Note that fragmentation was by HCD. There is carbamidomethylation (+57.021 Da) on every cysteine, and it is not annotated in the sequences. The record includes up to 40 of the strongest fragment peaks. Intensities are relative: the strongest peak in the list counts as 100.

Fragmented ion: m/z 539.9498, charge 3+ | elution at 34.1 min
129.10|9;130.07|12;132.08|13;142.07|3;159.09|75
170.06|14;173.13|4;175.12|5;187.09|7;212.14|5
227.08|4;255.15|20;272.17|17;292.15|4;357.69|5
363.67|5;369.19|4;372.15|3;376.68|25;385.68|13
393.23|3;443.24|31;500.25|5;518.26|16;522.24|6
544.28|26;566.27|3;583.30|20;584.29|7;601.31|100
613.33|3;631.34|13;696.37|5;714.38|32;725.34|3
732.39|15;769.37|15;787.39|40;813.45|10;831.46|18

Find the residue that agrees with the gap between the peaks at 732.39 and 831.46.
Gap of 99.07 observed, consistent with residue mass 99.07 for valine (V).

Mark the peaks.
175.12,y1 +R
272.17,y2 +P
443.24,y4 +GN
544.28,y5 +T
601.31,y6 +G
787.39,y7 +W
518.26,b6
631.34,b7 +L
732.39,b8 +T
831.46,b9 +V
255.15,y2-17
369.19,y3-17
583.30,y6-18
292.15,y6-18(2+)
769.37,y7-18
385.68,y7-17(2+)
500.25,b6-18
613.33,b7-18
714.38,b8-18
357.69,b8-18(2+)
813.45,b9-18
159.09,immonium W

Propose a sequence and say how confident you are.
KSSGSALTVWGTGNPR (99%)

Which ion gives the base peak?
m/z 601.31 is due to y6, that is, the last 6 residues (GTGNPR), charge 1+.

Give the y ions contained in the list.
y1, y2, y4, y5, y6 and y7.

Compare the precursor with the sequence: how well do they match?
The calculated value is m/z 539.9496, and the resulting error is +0.3 ppm.

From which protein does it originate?
GDP-L-fucose synthase (GFUS, Q13630), residues 199 to 214.